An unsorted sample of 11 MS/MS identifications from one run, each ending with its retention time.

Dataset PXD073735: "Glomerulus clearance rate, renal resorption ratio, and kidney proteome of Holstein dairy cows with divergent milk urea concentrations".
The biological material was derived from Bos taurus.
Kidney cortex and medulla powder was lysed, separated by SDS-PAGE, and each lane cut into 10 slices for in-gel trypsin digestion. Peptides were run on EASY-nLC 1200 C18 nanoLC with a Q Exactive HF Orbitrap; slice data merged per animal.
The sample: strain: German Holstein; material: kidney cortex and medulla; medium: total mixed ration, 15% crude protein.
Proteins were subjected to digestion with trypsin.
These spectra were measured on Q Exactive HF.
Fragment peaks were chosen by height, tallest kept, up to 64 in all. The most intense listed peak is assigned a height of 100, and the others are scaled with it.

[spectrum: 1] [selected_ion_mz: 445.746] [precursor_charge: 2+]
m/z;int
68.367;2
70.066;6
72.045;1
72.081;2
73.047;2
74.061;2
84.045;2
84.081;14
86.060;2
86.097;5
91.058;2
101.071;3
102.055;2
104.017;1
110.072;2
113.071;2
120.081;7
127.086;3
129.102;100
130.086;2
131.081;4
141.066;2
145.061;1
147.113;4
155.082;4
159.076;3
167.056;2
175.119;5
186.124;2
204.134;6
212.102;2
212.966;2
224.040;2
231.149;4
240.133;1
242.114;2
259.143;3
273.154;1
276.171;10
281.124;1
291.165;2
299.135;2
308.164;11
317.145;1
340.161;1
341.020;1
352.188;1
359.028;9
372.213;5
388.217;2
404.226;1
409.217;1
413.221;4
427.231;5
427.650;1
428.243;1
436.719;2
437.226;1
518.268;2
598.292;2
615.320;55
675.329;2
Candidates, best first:
1. FKPNQTR	99%
What each peak is: 70.066 = immonium P; 74.061 = immonium T; 84.045 = immonium Q-NH3; 84.081 = immonium K-NH3; 101.071 = immonium Q; 120.081 = immonium F; 175.119 = y_1; 259.143 = b_2-NH3; 276.171 = b_2; 308.164 = b_5++; 340.161 = internal PNQ; 372.213 = y_6++; 404.226 = y_3; 437.226 = p-NH3++; 518.268 = y_4; 598.292 = b_5-NH3; 615.320 = b_5
RT (min): 8.2

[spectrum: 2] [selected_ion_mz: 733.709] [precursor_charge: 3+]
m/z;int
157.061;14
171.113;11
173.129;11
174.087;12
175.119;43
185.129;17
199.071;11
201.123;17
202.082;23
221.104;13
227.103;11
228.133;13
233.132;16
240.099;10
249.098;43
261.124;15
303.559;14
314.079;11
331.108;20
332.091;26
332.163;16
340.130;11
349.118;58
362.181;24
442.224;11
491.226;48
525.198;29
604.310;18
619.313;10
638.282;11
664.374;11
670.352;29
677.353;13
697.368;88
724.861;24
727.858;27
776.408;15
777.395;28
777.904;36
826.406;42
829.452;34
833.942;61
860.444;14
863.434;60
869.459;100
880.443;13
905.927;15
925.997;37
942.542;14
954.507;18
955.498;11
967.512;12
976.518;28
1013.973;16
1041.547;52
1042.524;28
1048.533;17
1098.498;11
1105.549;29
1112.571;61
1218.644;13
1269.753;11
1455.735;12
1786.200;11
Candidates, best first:
1. NSM(+15.99)IALVDNLASKEPYYVR	99%
What each peak is: 174.087 = a_2; 175.119 = y_1; 185.129 = internal IA; 202.082 = b_2; 227.103 = internal EP; 228.133 = internal NL; 233.132 = internal M(+15.99)I-CO; 261.124 = internal M(+15.99)I; 331.108 = b_3-H2O; 332.091 = b_3-NH3; 332.163 = internal M(+15.99)IA; 349.118 = b_3; 670.352 = y_11++; 697.368 = y_5; 727.858 = y_12++; 777.395 = y_13++; 826.406 = y_6; 833.942 = y_14++; 860.444 = y_15-H2O++; 869.459 = y_15++; 925.997 = y_16++; 954.507 = y_7; 1041.547 = y_8; 1112.571 = y_9
RT (min): 58.2

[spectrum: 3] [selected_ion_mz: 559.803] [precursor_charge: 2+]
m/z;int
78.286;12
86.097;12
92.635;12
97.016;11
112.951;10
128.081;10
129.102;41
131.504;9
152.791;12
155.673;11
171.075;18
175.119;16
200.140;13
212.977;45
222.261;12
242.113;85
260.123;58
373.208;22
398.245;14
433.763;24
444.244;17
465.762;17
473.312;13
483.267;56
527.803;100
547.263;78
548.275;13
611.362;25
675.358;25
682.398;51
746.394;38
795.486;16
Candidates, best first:
1. STALAKPQM(+15.99)R	99%
What each peak is: 86.097 = immonium L/I; 171.075 = b_2-H2O; 175.119 = y_1; 200.140 = internal AK; 242.113 = b_3-H2O; 260.123 = b_3; 373.208 = b_4; 433.763 = y_8-CH4SO++; 444.244 = b_5; 465.762 = y_8++; 483.267 = y_4-CH4SO; 527.803 = p-CH4SO++; 547.263 = y_4; 611.362 = y_5-CH4SO; 675.358 = y_5; 682.398 = y_6-CH4SO; 746.394 = y_6; 795.486 = y_7-CH4SO
RT (min): 9.4

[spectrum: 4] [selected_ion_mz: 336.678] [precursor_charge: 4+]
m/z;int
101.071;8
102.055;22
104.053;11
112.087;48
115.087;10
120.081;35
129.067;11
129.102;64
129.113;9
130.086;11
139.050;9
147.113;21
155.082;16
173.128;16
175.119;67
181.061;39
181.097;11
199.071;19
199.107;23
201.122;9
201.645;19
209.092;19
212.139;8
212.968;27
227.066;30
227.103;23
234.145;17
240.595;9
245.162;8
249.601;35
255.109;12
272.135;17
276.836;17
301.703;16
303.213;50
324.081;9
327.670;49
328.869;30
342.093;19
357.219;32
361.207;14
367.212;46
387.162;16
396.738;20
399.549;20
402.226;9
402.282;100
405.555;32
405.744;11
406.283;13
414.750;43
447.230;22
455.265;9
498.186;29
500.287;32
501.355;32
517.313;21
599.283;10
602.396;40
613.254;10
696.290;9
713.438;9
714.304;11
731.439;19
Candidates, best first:
1. EDDRPETVVKR	99%
What each peak is: 102.055 = a_1; 112.087 = immonium R-NH3; 129.113 = immonium R; 173.128 = internal TV-CO; 175.119 = y_1; 199.107 = internal PE-CO; 201.122 = internal TV; 201.645 = y_3++; 209.092 = internal PE-H2O; 227.066 = b_2-H2O; 227.103 = internal PE; 249.601 = b_4-H2O++; 272.135 = internal DR; 276.836 = y_7+++; 301.703 = y_5++; 303.213 = y_2; 328.869 = y_8+++; 342.093 = b_3-H2O; 357.219 = y_6-H2O++; 367.212 = y_9+++; 387.162 = internal DDR; 402.282 = y_3; 405.555 = y_10+++; 405.744 = y_7-H2O++; 414.750 = y_7++; 501.355 = y_4; 602.396 = y_5; 613.254 = b_5; 713.438 = y_6-H2O; 731.439 = y_6
RT (min): 14.9

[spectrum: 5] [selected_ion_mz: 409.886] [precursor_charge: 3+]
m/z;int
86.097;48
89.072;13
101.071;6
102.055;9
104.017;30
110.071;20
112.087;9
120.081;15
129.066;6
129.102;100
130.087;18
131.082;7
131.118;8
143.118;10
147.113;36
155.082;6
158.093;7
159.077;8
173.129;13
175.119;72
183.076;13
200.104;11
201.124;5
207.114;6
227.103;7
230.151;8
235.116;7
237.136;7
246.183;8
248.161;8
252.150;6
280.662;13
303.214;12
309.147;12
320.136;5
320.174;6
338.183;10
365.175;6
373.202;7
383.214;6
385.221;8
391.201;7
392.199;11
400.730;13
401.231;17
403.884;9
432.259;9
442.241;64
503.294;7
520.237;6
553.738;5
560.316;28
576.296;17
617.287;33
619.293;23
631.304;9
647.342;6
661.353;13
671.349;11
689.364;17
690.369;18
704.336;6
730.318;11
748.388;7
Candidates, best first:
1. RVEGPEGAEKR	99%
What each peak is: 102.055 = immonium E; 112.087 = immonium R-NH3; 120.081 = b_2-NH3++; 158.093 = y_1-NH3; 175.119 = y_1; 252.150 = y_4++; 280.662 = y_5++; 303.214 = y_2; 385.221 = b_3; 403.884 = p-H2O+++; 432.259 = y_3; 442.241 = b_4; 503.294 = y_4; 560.316 = y_5; 671.349 = y_6-H2O; 689.364 = y_6
RT (min): 8.2

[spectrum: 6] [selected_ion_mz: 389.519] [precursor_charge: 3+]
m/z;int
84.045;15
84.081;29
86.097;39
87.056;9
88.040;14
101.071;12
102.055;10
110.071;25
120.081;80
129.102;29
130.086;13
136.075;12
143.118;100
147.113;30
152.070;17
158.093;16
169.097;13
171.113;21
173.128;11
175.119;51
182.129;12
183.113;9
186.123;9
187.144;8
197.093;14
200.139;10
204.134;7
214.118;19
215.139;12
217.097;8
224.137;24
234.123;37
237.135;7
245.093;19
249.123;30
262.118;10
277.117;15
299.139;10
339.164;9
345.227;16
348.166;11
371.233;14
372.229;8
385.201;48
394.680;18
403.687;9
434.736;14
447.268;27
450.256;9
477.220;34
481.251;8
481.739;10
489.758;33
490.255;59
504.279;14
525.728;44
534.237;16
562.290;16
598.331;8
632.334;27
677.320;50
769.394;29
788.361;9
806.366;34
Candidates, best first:
1. VNFEDDSRGK	99%
What each peak is: 84.045 = immonium E-H2O; 84.081 = immonium K-NH3; 87.056 = immonium N; 88.040 = immonium D; 102.055 = immonium E; 120.081 = immonium F; 129.102 = y_1-H2O; 130.086 = y_1-NH3; 147.113 = y_1; 186.123 = a_2; 197.093 = b_2-NH3; 204.134 = y_2; 214.118 = b_2; 224.137 = y_4++; 339.164 = y_6++; 394.680 = y_7-H2O++; 403.687 = y_7++; 447.268 = y_4; 477.220 = y_8++; 525.728 = y_9-NH3++; 534.237 = y_9++; 562.290 = y_5; 677.320 = y_6; 788.361 = y_7-H2O; 806.366 = y_7
RT (min): 16.1

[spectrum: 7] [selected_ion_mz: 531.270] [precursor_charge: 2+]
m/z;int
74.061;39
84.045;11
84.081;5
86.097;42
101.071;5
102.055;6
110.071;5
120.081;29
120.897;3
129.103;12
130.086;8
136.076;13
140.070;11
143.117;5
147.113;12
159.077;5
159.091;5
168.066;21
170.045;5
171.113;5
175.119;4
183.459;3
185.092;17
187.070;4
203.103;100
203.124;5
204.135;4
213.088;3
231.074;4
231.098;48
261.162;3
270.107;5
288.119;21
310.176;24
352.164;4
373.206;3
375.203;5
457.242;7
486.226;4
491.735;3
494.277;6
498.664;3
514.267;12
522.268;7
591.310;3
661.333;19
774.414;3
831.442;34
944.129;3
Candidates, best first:
1. TEGLFGFYK	99%
What each peak is: 74.061 = a_1; 84.045 = immonium E-H2O; 84.081 = immonium K-NH3; 86.097 = immonium L/I; 102.055 = immonium E; 120.081 = immonium F; 129.103 = y_1-H2O; 130.086 = y_1-NH3; 136.076 = immonium Y; 143.117 = internal GL-CO; 147.113 = y_1; 159.077 = internal EG-CO; 171.113 = internal GL; 187.070 = internal EG; 203.103 = a_2; 213.088 = b_2-H2O; 231.098 = b_2; 261.162 = internal LF; 270.107 = b_3-H2O; 288.119 = b_3; 310.176 = y_2; 352.164 = internal FGF; 375.203 = internal GLFG; 457.242 = y_3; 514.267 = y_4; 522.268 = p-H2O++; 661.333 = y_5; 774.414 = y_6; 831.442 = y_7
RT (min): 60.8

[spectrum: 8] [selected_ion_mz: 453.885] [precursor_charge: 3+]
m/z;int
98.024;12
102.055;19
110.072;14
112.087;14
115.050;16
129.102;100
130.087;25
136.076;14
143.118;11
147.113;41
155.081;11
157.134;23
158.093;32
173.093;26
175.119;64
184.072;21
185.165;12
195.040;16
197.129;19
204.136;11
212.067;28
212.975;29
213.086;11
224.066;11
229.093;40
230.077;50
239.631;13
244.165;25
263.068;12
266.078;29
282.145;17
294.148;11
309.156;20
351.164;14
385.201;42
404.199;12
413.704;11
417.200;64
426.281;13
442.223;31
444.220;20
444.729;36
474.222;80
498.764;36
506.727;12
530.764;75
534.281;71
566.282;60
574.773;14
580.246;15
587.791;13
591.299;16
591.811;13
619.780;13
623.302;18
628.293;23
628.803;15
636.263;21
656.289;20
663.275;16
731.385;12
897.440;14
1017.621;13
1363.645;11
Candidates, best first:
1. NNALNPEEM(+15.99)RR	99%
What each peak is: 102.055 = immonium E; 112.087 = immonium R-NH3; 158.093 = y_1-NH3; 175.119 = y_1; 212.067 = b_2-NH3; 229.093 = b_2; 239.631 = y_3++; 385.201 = y_6-CH4SO++; 417.200 = y_6++; 442.223 = y_7-CH4SO++; 474.222 = y_7++; 498.764 = y_8-CH4SO++; 530.764 = y_8++; 534.281 = y_9-CH4SO++; 566.282 = y_9++; 623.302 = y_10++
RT (min): 13.6

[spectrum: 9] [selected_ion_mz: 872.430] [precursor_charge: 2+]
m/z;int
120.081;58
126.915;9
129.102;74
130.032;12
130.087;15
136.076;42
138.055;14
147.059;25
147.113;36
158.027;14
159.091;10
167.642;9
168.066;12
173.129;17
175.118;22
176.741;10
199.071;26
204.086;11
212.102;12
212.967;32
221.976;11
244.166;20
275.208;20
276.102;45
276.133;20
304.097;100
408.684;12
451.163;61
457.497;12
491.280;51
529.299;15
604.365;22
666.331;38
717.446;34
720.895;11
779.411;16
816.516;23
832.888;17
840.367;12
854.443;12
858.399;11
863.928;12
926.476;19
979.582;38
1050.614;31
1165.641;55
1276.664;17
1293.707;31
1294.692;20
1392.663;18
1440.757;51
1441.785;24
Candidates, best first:
1. C(+71.04)EFQDAYVLLSEKK	90%
What each peak is: 120.081 = immonium F; 129.102 = y_1-H2O; 130.087 = y_1-NH3; 136.076 = immonium Y; 147.059 = a_1; 147.113 = y_1; 275.208 = y_2; 276.102 = a_2; 276.133 = internal FQ; 304.097 = b_2; 451.163 = b_3; 491.280 = y_4; 604.365 = y_5; 717.446 = y_6; 720.895 = y_12++; 816.516 = y_7; 863.928 = p-NH3++; 979.582 = y_8; 1050.614 = y_9; 1165.641 = y_10; 1276.664 = y_11-NH3; 1293.707 = y_11; 1440.757 = y_12
RT (min): 56.3

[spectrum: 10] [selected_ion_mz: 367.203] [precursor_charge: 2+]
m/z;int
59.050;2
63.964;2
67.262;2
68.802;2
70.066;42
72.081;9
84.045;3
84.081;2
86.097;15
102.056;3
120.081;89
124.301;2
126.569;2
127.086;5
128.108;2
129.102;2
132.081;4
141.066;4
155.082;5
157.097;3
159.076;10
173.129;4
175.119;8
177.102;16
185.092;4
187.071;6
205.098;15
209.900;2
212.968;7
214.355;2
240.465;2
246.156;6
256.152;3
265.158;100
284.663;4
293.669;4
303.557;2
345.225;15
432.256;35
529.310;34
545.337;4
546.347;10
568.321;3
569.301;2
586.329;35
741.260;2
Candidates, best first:
1. FGPSVAR	99%
What each peak is: 70.066 = immonium P; 72.081 = immonium V; 120.081 = immonium F; 127.086 = internal GP-CO; 155.082 = internal GP; 157.097 = internal PS-CO; 175.119 = y_1; 177.102 = a_2; 185.092 = internal PS; 205.098 = b_2; 246.156 = y_2; 256.152 = y_5-H2O++; 265.158 = y_5++; 284.663 = y_6-H2O++; 293.669 = y_6++; 345.225 = y_3; 432.256 = y_4; 529.310 = y_5; 568.321 = y_6-H2O; 569.301 = y_6-NH3; 586.329 = y_6
RT (min): 23.1

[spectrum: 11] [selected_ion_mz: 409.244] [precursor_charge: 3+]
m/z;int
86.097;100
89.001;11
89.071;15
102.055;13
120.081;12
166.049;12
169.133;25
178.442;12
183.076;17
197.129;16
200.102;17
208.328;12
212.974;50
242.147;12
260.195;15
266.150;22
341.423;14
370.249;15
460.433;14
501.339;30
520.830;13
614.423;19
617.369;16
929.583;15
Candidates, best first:
1. AQPVSEILQLK	99%
What each peak is: 86.097 = immonium L/I; 102.055 = immonium E; 169.133 = internal PV-CO; 183.076 = b_2-NH3; 197.129 = internal PV; 200.102 = b_2; 260.195 = y_2; 501.339 = y_4; 614.423 = y_5; 929.583 = y_8
RT (min): 55.0